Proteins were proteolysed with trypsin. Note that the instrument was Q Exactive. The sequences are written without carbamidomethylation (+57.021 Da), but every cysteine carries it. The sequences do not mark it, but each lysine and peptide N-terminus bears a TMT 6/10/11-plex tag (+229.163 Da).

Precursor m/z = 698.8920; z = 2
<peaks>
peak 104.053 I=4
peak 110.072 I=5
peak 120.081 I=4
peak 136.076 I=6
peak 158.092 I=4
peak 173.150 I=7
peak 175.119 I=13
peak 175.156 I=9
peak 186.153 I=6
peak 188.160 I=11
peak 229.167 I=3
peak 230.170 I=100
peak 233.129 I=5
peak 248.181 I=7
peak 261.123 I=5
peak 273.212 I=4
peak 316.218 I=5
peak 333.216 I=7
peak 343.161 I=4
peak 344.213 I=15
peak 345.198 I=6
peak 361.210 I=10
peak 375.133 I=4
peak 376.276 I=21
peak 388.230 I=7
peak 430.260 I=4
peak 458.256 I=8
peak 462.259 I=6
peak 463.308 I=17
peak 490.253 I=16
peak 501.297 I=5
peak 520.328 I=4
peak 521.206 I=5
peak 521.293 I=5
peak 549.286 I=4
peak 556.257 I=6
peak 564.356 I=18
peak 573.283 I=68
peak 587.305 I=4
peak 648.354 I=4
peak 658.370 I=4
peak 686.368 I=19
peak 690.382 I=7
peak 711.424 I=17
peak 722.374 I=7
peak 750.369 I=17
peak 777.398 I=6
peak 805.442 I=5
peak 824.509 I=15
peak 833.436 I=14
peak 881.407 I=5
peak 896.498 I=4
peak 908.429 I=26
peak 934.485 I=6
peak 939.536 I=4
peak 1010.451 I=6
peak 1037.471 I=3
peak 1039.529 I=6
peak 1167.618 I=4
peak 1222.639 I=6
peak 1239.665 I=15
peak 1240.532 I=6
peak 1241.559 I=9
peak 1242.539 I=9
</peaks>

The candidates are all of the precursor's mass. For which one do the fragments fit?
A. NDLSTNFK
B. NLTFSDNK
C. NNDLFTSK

Answer: C

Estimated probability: 99%
Peak annotations: F immonium at 120.081, tag ion at 230.170, a1 at 316.218, int(NDL) at 343.161, b1 at 344.213, y1 at 376.276, a2 at 430.260, b2 at 458.256, y2 at 463.308, b3-NH3 at 556.257, y3 at 564.356, b3 at 573.283, a4 at 658.370, b4 at 686.368, p-NH3++ at 690.382, y4 at 711.424, a5 at 805.442, y5 at 824.509, b5 at 833.436, b6 at 934.485, y6 at 939.536
Apparently also in the isolation window: MEPYMENVR (2+, m/z 699.34): y1 at 175.119, y3 at 388.230, b2 at 490.253, b3 at 587.305, b4 at 750.369, b5 at 881.407, y7 at 908.429, b6 at 1010.451, y8 at 1037.471